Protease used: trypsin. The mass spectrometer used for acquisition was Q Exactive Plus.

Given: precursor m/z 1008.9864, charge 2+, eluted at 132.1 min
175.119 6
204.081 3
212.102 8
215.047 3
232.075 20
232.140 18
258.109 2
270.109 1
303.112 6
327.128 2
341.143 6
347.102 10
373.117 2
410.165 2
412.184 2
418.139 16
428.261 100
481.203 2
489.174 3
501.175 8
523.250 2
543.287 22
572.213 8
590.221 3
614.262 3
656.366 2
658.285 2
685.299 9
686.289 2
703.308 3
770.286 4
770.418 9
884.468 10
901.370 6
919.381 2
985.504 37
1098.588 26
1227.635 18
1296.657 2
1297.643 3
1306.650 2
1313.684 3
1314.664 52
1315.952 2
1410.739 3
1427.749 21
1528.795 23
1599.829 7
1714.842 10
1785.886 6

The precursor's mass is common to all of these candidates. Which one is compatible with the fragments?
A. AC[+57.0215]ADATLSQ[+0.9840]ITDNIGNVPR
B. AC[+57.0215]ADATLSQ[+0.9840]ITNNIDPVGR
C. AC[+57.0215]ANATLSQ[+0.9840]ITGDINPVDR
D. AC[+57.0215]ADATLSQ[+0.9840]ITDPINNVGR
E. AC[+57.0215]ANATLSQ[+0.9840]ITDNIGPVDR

Answer: B

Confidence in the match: 99%
Explained peaks:
  175.119 y1
  204.081 a2
  232.075 b2
  232.140 y2
  258.109 internal ADA
  303.112 b3
  347.102 internal C[+57.0215]AD
  418.139 b4
  428.261 y4
  489.174 b5
  543.287 y5
  572.213 b6-H2O
  590.221 b6
  656.366 y6
  685.299 b7-H2O
  703.308 b7
  770.418 y7
  901.370 b9-H2O
  919.381 b9
  985.504 y9
  1098.588 y10
  1227.635 y11
  1296.657 y12-H2O
  1297.643 y12-NH3
  1314.664 y12
  1427.749 y13
  1528.795 y14
  1599.829 y15
  1785.886 y17